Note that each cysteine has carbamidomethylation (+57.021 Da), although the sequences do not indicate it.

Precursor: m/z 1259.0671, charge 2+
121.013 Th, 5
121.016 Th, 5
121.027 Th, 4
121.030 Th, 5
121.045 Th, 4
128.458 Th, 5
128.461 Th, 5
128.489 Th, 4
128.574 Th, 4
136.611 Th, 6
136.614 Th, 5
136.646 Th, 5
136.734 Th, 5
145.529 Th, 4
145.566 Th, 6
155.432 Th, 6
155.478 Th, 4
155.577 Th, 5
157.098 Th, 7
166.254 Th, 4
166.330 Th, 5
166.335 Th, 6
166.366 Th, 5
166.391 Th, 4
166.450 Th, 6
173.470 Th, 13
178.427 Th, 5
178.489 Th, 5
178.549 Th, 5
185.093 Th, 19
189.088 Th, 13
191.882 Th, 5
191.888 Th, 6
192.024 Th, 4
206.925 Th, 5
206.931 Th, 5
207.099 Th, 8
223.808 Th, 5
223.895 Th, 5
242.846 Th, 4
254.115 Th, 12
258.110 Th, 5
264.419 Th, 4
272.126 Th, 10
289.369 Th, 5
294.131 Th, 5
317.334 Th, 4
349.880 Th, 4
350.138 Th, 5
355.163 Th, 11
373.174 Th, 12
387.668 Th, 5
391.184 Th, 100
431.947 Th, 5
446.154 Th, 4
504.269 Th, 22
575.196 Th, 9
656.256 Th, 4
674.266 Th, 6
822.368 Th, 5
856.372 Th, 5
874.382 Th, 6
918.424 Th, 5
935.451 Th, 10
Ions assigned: 207.099 (y2 +ST) | 294.131 (y3 +S) | 391.184 (y4 +P) | 504.269 (y5 +L) | 446.154 (b4) | 575.196 (b5 +E) | 674.266 (b6 +V) | 874.382 (b8 +SL) | 373.174 (y4-H2O) | 656.256 (b6-H2O) | 856.372 (b8-H2O) | 189.088 (a2) | 254.115 (int(PSS-H2O)) | 272.126 (int(PSS))
Likeliest peptide: DTNDEVSLFGNPTSNTSAYLPSST (confidence 0.90)
Chemical formula: C106H161N27O44; Monoisotopic mass: 2516.1191 Da; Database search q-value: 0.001; From protein: S-layer protein (KsCSTR_09970, A0A6G7GLF5); Location: 394-417; Taxon: Kuenenia stuttgartiensis; Precursor neutral mass: 2516.120 Da; Termini: one end was not made by the enzyme; Order not shown by the fragments: D1-D4, S7-L8, F9-Y19, S23-T24

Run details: Sample species: Candidatus Kuenenia stuttgartensis. Sample conditions: run type: fraction series; strain: CSTR1; material: cell extract; extract: size exclusion fraction F3 (0.5 mL); fraction: F3. The protein sample was treated with trypsin for digestion. Instrument and fragmentation method: Orbitrap Fusion, HCD.